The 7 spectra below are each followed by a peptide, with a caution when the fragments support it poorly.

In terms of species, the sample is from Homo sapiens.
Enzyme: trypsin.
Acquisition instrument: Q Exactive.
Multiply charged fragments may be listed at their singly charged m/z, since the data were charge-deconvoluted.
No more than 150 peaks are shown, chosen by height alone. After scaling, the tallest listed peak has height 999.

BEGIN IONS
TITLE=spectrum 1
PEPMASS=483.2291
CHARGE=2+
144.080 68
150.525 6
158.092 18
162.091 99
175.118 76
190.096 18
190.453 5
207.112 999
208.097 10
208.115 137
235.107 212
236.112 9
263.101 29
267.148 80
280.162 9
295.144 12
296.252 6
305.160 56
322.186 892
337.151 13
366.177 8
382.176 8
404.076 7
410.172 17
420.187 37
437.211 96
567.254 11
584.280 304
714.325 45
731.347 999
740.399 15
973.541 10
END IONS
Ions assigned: y1-NH3 at 158.09, y1 at 175.12, a2 at 207.11, a2 isotope at 208.12, b2 at 235.11, b2 isotope at 236.11, internal FD at 263.10, internal FF-CO at 267.15, internal FF at 295.14, y2-NH3 at 305.16, y2 at 322.19, y5++ at 366.18, b3 at 382.18, internal FFD at 410.17, y3-NH3 at 420.19, y3 at 437.21, y4-NH3 at 567.25, y4 at 584.28, y5-NH3 at 714.33, y5 at 731.35
Candidates:
  SFFFDFR	0.99
Mods: none; Calculated mass: 964.4443 Da; Specificity: one end was not made by the enzyme

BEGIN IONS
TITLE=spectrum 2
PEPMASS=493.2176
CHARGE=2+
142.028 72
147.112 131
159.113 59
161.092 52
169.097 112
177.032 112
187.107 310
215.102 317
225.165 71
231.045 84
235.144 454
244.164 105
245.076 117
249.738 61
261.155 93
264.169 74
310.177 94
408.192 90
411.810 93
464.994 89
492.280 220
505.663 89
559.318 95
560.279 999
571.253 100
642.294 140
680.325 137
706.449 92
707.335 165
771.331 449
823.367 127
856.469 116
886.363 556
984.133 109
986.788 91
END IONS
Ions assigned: y1 at 147.11, a2 at 187.11, b2 at 215.10, y2 at 261.16, y3 at 408.19, y4 at 571.25, y5 at 642.29, y6-CH4SO at 707.34, y6 at 771.33, y7 at 886.36
Candidates:
  VDEAYM[Oxidation]NK	0.99
Mods: oxidation on M6; Calculated mass: 984.4222 Da; Specificity: one end was not made by the enzyme

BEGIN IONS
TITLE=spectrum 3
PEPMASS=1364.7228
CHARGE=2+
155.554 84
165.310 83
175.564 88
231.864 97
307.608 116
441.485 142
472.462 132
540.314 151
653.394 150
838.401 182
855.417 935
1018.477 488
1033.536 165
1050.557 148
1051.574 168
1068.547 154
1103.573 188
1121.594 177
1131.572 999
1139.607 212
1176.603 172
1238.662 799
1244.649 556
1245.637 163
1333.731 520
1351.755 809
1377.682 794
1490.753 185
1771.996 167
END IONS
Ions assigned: b5 at 540.31, b6 at 653.39, b11-H2O at 1050.56, b11 at 1068.55, b12-H2O at 1121.59, b12 at 1139.61, b13 at 1238.66, b14-H2O at 1333.73, b14 at 1351.76, y12 at 1377.68, y13 at 1490.75
Candidates:
  QILGQLDGGSVAVLPVIDSTNQYLLD	0.60

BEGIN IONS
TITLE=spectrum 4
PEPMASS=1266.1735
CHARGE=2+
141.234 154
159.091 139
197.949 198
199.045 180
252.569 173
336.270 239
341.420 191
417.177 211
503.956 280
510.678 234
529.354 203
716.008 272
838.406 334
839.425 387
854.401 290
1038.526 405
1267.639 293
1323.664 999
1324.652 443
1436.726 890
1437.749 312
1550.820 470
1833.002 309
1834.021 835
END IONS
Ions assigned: y7 at 854.40, y9 at 1038.53, y12 at 1323.66, y13 at 1436.73, y17 at 1833.00
Candidates:
  TSQGDPIGLILLGEVALGNMYELK	0.60

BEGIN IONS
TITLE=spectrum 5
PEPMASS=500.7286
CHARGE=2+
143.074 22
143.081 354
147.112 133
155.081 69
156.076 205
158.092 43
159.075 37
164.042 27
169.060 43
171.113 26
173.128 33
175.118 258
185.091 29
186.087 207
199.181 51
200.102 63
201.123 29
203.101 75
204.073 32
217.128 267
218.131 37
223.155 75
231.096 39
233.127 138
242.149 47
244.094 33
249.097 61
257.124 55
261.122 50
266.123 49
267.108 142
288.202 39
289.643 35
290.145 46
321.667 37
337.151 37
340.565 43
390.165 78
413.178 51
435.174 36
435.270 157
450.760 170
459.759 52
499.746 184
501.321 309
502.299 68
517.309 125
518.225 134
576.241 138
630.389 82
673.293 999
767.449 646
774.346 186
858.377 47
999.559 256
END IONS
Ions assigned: b2 at 143.08, y1 at 156.08, b3 at 200.10, internal AGQ at 257.12, y2-H2O at 266.12, y2-NH3 at 267.11, y5++ at 337.15, internal PYE at 390.17, y3 at 413.18, internal QPYE at 518.23, y4 at 576.24, y5 at 673.29, y7 at 858.38
Candidates:
  AAGQPYEQH	0.99
Mods: none; Calculated mass: 999.4410 Da; Specificity: one end was not made by the enzyme

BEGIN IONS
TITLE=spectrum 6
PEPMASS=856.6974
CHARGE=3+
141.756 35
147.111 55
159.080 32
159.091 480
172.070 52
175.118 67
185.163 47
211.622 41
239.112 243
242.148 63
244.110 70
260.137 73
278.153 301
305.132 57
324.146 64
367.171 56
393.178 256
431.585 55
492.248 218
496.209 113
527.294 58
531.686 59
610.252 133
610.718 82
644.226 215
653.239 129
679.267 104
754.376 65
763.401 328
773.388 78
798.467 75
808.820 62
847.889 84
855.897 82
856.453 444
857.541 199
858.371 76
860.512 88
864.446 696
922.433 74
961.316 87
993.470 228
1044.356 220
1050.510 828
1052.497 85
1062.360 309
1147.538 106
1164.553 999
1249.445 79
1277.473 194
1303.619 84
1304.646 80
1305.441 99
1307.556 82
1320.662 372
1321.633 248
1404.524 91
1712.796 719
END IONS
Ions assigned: y1 at 147.11, immonium W at 159.09, internal NG at 172.07, b2 at 239.11, internal WG at 244.11, y2 at 278.15, b3 at 367.17, y3 at 393.18, y4 at 492.25, b4 at 496.21, b8++ at 531.69, b5 at 610.25, b10-H2O++ at 644.23, b10++ at 653.24, y7 at 763.40, y8 at 864.45, b7 at 961.32, b8-H2O at 1044.36, y10 at 1050.51, b8 at 1062.36, y11-NH3 at 1147.54, y11 at 1164.55, y13-NH3 at 1303.62, b10 at 1305.44, y13 at 1320.66, b11 at 1404.52
Candidates:
  HTQENC[Cysteinyl]ETWGVNGETGTLVDMK	0.85
Mods: cysteinylation on C6; Calculated mass: 2567.0727 Da

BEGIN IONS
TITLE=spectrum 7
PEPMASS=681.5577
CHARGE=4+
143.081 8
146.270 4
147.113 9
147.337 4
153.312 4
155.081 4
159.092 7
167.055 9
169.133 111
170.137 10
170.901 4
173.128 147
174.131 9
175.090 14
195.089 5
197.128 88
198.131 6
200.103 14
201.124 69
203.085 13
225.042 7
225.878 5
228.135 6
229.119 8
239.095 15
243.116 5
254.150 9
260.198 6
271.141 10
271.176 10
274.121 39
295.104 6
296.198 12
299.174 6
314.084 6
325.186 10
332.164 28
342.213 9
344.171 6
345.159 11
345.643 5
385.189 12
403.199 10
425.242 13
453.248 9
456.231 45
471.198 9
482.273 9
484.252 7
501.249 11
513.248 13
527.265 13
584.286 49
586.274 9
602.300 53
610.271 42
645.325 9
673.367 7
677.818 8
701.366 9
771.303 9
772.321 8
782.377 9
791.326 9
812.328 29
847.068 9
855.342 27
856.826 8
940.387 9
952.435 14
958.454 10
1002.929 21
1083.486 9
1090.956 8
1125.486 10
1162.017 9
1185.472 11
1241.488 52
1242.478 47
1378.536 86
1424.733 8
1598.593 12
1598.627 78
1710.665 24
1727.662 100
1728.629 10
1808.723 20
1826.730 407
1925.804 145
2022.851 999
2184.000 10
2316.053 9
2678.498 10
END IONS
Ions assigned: internal AA at 143.08, y1 at 147.11, internal VP-CO at 169.13, internal VP-CO isotope at 170.14, a2 at 173.13, a2 isotope at 174.13, internal MA-CO at 175.09, internal HG at 195.09, internal VP at 197.13, internal VP isotope at 198.13, internal AAG at 200.10, b2 at 201.12, internal MA at 203.09, internal AGV at 228.14, internal VE at 229.12, internal GVP at 254.15, y2 at 260.20, internal AAAG at 271.14, internal MAA at 274.12, internal VPV at 296.20, internal AAGV at 299.17, internal AGVP at 325.19, b3 at 332.16, internal MAAA at 345.16, b4-H2O at 385.19, b4 at 403.20, internal PVVE at 425.24, b5-H2O at 456.23, b6-H2O at 527.27, b7-H2O at 584.29, b7 at 602.30, y4 at 610.27, internal PVVEGY at 645.33, a8 at 673.37, b8 at 701.37, y12++ at 771.30, y6 at 812.33, y7 at 940.39, y17-H2O++ at 1002.93, y20++ at 1125.49, y10 at 1241.49, y11 at 1378.54, y13 at 1598.63, y14 at 1727.66, y15-H2O at 1808.72, y15 at 1826.73, y16 at 1925.80, y17 at 2022.85
Candidates:
  SIMAAAGVPVVEGYHGEDQSDQC[Cysteinyl]LK	0.85
Mods: cysteinylation on C23; Calculated mass: 2722.2037 Da